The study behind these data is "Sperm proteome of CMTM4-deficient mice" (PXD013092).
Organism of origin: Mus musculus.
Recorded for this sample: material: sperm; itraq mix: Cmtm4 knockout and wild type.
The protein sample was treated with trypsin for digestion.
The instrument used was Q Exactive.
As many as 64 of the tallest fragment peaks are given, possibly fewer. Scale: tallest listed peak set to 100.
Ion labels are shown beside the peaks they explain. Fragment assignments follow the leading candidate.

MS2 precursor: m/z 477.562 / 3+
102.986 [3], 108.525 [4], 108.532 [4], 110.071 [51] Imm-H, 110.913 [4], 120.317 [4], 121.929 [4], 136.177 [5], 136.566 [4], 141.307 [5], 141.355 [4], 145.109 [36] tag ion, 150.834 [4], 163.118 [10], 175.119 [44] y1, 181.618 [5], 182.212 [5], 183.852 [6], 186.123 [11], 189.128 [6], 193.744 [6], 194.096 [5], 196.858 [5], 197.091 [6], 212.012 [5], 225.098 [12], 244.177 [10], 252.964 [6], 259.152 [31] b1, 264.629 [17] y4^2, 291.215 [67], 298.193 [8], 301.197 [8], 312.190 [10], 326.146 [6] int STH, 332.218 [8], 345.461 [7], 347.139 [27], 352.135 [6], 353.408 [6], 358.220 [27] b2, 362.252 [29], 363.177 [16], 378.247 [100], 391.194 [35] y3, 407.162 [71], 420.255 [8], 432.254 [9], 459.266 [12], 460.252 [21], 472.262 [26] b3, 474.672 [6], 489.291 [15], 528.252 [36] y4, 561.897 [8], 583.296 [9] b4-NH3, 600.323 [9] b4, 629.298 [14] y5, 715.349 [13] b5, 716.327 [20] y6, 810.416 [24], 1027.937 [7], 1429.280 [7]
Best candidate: [iTRAQ4plex]-NVNQDSTHSER
Assignment confidence: confident, 99%
Modified residues: an iTRAQ 4-plex tag on the N-terminus
Formula: C53[13C]3H91N20[15N]O23
Matched intensity: 37%
Backbone bonds with an ion: 9 of 10
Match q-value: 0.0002
Protein: 1700080O16Rik protein (Magea14, Q9D9G4)
Protein's organism: Mus musculus
Order not shown by the fragments: S9-E10